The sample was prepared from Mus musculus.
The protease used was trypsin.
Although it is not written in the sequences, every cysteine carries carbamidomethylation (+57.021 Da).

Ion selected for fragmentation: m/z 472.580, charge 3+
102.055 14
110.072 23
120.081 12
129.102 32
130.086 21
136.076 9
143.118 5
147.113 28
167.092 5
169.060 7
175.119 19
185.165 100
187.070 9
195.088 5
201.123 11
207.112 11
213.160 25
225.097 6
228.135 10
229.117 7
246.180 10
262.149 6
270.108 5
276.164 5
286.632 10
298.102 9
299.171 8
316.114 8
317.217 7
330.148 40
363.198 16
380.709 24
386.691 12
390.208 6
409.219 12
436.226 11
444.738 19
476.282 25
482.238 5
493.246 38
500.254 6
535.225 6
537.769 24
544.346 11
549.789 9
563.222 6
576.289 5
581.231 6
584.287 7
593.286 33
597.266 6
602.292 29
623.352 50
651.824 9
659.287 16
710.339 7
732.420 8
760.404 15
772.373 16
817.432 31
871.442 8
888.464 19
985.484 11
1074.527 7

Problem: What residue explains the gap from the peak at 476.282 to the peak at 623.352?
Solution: The spacing comes out at 147.070. That corresponds to phenylalanine (F), residue mass 147.068.

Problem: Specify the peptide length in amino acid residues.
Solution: It has 13 residues.

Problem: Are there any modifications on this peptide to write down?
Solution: No, none.

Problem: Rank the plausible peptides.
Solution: LVEGEAGHFLTSR [99%]

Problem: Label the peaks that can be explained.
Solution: [(175.119, "y1+"), (262.149, "y2+"), (363.198, "y3+"), (476.282, "y4+"), (623.352, "y5+"), (760.404, "y6+"), (380.709, "y6++"), (817.432, "y7+"), (409.219, "y7++"), (888.464, "y8+"), (444.738, "y8++"), (1074.527, "y10+"), (537.769, "y10++"), (602.292, "y11++"), (651.824, "y12++"), (213.160, "b2+"), (871.442, "y8-NH3+"), (436.226, "y8-NH3++"), (500.254, "y9-H2O++"), (593.286, "y11-H2O++"), (185.165, "a2+"), (167.092, "int GH-CO"), (169.060, "int EG-H2O"), (187.070, "int EG"), (195.088, "int GH"), (201.123, "int VE-CO"), (229.117, "int VE"), (298.102, "int EGE-H2O"), (316.114, "int EGE"), (102.055, "Imm-E"), (110.072, "Imm-H"), (120.081, "Imm-F")]
Probable second peptide in the scan: SHRYDLVNLAVK, 3+, precursor 472.26. Ions: y1+ 147.113, b2+ 225.097, y2+ 246.180, y3+ 317.217, y5+ 544.346, b5+ 659.287, b6+ 772.373, b8+ 985.484